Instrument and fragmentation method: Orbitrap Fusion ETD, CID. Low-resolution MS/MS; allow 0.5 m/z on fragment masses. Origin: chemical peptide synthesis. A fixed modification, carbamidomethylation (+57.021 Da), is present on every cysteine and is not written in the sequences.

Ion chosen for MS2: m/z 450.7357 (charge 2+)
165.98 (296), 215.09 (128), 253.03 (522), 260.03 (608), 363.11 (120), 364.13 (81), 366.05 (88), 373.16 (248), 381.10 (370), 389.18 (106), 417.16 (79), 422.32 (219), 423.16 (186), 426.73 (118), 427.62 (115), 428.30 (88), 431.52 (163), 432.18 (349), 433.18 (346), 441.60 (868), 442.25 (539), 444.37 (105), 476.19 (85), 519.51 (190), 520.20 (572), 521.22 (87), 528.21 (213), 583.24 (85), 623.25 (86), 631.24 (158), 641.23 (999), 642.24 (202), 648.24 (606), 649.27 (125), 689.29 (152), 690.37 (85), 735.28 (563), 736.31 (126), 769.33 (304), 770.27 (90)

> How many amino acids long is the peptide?
7 residues in total.

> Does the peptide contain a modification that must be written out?
No, nothing to report.

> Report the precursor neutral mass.
Neutral mass: 899.457 Da; formula: (m/z − 1.00728) × 2.

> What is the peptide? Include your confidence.
MKIFQSF (confidence 0.99)

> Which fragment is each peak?
165.98 y1, 253.03 y2, 381.10 y3, 528.21 y4, 641.23 y5, 769.33 y6, 260.03 b2, 373.16 b3, 520.20 b4, 648.24 b5, 735.28 b6, 363.11 y3-H2O, 623.25 y5-H2O, 631.24 b5-NH3, 441.60 prec-H2O^2, 521.22 b4 M+1, 642.24 y5 M+1, 649.27 b5 M+1, 736.31 b6 M+1, 770.27 y6 M+1

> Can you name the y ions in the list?
y1, y2, y3, y4, y5 and y6.